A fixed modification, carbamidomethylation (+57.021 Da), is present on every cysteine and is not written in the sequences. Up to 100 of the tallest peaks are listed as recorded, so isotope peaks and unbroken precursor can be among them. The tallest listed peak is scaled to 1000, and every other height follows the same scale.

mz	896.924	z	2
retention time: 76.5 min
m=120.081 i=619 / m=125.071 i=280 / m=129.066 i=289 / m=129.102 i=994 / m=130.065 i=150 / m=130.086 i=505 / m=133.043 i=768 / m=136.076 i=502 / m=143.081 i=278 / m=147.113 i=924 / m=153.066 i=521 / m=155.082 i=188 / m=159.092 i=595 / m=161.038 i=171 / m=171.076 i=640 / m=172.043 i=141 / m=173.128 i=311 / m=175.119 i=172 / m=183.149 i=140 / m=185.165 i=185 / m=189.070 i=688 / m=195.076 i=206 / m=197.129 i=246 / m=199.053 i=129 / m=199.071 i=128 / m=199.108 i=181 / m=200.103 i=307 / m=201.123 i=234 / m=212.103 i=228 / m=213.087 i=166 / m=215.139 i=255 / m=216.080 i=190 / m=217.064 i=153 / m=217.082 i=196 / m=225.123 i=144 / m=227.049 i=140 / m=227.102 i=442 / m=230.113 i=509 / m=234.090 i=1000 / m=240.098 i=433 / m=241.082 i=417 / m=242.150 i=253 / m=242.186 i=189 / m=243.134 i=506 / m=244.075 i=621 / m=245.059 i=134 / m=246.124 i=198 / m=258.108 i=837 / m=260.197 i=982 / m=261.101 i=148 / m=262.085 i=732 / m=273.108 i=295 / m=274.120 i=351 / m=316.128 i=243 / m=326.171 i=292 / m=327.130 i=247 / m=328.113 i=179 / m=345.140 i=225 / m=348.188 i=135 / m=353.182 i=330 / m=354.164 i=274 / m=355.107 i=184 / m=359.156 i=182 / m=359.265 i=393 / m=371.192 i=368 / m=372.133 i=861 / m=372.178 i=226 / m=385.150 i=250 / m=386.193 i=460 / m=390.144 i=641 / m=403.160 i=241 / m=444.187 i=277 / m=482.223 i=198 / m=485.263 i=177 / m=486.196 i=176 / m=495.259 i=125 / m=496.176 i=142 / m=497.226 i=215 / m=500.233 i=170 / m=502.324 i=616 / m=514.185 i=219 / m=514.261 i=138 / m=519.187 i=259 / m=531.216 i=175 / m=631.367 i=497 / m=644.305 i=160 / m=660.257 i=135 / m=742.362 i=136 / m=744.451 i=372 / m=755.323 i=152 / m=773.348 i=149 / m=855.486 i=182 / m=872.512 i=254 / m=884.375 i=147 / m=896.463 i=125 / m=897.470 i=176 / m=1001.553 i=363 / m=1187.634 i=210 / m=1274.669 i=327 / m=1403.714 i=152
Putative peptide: CTQESWEQLEE(me)VLK
Certainty: 0.90
Intensity explained: 50%
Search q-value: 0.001
Neutral mass: 1791.833 Da
Order not fixed by the main ion series: C1-T2
Ions assigned: 147.113 y1, 260.197 y2, 359.265 y3, 502.324 y4, 631.367 y5, 744.451 y6, 872.512 y7, 1001.553 y8, 1187.634 y9, 1274.669 y10, 1403.714 y11, 262.085 b2, 390.144 b3, 519.187 b4, 129.102 y1-H2O, 130.086 y1-NH3, 242.186 y2-H2O, 855.486 y7-NH3, 244.075 b2-H2O, 372.133 b3-H2O, 133.043 a1, 234.090 a2, 327.130 int. QES-H2O, 345.140 int. QES, 353.182 int. EQL-H2O, 354.164 int. EE(me)V-H2O, 359.156 int. TQE, 371.192 int. EQL, 372.178 int. EE(me)V, 385.150 int. ESW-H2O, 386.193 int. LEE(me), 403.160 int. ESW, 444.187 int. WEQ, 485.263 int. LEE(me)V, 500.233 int. EQLE, 531.216 int. QESW, 159.092 imm(W)

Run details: Protease used: trypsin. Data acquired on Q Exactive.